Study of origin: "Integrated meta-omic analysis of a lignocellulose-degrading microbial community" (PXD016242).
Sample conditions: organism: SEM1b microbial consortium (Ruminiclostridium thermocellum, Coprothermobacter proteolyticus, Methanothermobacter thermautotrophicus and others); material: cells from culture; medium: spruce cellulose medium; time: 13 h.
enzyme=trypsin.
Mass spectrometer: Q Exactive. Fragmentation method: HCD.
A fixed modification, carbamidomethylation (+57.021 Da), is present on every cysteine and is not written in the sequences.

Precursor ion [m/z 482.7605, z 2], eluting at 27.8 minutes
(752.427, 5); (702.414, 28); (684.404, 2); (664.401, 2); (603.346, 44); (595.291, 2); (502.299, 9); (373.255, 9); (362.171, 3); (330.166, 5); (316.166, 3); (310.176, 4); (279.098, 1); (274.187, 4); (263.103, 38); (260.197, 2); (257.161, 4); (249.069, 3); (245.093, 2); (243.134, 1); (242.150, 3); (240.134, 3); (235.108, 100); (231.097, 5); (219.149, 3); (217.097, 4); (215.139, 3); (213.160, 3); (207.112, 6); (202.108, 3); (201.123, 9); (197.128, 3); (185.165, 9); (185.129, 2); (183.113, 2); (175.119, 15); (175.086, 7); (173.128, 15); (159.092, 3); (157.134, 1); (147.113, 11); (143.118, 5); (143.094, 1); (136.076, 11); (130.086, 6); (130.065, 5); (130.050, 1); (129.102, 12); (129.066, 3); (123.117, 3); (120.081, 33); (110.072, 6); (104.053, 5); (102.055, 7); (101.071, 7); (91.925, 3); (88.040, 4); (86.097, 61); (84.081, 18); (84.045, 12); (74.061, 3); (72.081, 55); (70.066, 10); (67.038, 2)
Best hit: DFVTEVVR
Confidence: 99%
Mods: none
Intensity explained: 62%
Bond coverage: 6 of 7
Measured neutral mass: 963.506 Da
Assignments:
(752.427, 5) ?; (702.414, 28) y6; (684.404, 2) y6-H2O; (664.401, 2) ?; (603.346, 44) y5; (595.291, 2) ?; (502.299, 9) y4; (373.255, 9) y3; (362.171, 3) b3; (330.166, 5) VTE internal; (316.166, 3) ?; (310.176, 4) ?; (279.098, 1) ?; (274.187, 4) y2; (263.103, 38) b2; (260.197, 2) ?; (257.161, 4) y2-NH3; (249.069, 3) ?; (245.093, 2) b2-H2O; (243.134, 1) ?; (242.150, 3) ?; (240.134, 3) ?; (235.108, 100) a2; (231.097, 5) TE internal; (219.149, 3) ?; (217.097, 4) ?; (215.139, 3) ?; (213.160, 3) ?; (207.112, 6) ?; (202.108, 3) ?; (201.123, 9) VT internal; (197.128, 3) ?; (185.165, 9) ?; (185.129, 2) ?; (183.113, 2) VT-H2O internal; (175.119, 15) y1; (175.086, 7) ?; (173.128, 15) VT-CO internal; (159.092, 3) ?; (157.134, 1) ?; (147.113, 11) ?; (143.118, 5) ?; (143.094, 1) ?; (136.076, 11) ?; (130.086, 6) ?; (130.065, 5) ?; (130.050, 1) ?; (129.102, 12) ?; (129.066, 3) ?; (123.117, 3) ?; (120.081, 33) immonium F; (110.072, 6) ?; (104.053, 5) ?; (102.055, 7) immonium E; (101.071, 7) ?; (91.925, 3) ?; (88.040, 4) a1; (86.097, 61) ?; (84.081, 18) ?; (84.045, 12) immonium E-H2O; (74.061, 3) immonium T; (72.081, 55) immonium V; (70.066, 10) ?; (67.038, 2) ?